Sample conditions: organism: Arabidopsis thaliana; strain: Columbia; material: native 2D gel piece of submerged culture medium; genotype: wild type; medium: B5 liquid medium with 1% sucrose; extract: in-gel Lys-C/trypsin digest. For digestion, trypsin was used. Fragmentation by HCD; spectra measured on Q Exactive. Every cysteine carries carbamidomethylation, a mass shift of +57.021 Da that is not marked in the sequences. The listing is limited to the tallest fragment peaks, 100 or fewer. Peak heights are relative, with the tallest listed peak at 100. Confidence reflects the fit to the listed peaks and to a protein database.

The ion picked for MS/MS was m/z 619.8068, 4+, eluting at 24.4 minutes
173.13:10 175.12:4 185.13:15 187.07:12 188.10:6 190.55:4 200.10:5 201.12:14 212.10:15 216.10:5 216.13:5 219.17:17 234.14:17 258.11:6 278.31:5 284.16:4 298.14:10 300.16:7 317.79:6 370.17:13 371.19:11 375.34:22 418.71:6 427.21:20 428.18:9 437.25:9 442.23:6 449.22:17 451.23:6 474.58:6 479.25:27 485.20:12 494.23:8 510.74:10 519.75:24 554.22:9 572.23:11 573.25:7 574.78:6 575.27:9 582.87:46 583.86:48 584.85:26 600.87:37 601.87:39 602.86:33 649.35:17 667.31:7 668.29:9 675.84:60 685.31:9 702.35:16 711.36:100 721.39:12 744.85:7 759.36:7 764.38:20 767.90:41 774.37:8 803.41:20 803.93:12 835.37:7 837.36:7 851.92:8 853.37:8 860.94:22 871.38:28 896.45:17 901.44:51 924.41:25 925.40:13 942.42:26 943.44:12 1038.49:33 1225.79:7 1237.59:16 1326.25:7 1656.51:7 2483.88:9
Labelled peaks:
int(SL-CO) 173.13
int(LA) 185.13
int(AD) 187.07
int(NT-CO) 188.10
int(AQ) 200.10
int(SL) 201.12
int(PN) 212.10
int(NT) 216.10
y2-H2O 216.13
y2 234.14
int(ADA) 258.11
int(LAD) 300.16
b4 370.17
int(LADA) 371.19
int(PNTD) 428.18
y9++ 451.23
y14+++ 474.58
y5 479.25
b5 485.20
y10++ 519.75
b6-H2O 554.22
b6 572.23
y11-H2O++ 574.78
y11-NH3++ 575.27
y7 649.35
b7-H2O 667.31
b7-NH3 668.29
y13++ 675.84
b7 685.31
y14-H2O++ 702.35
y14++ 711.36
y8 764.38
y15++ 767.90
y16++ 803.41
y17-H2O++ 851.92
b9-H2O 853.37
y17++ 860.94
b9 871.38
y18++ 896.45
y9 901.44
b10-H2O 924.41
b10-NH3 925.40
b10 942.42
y10 1038.49
y12 1237.59
Candidate: GPNTDSLADALAIAQHHDAVSGTSK (very high)
Modifications: none; Elemental formula: C103H166N32O39; Bonds covered: 16 of 24; Precursor neutral mass: 2475.198 Da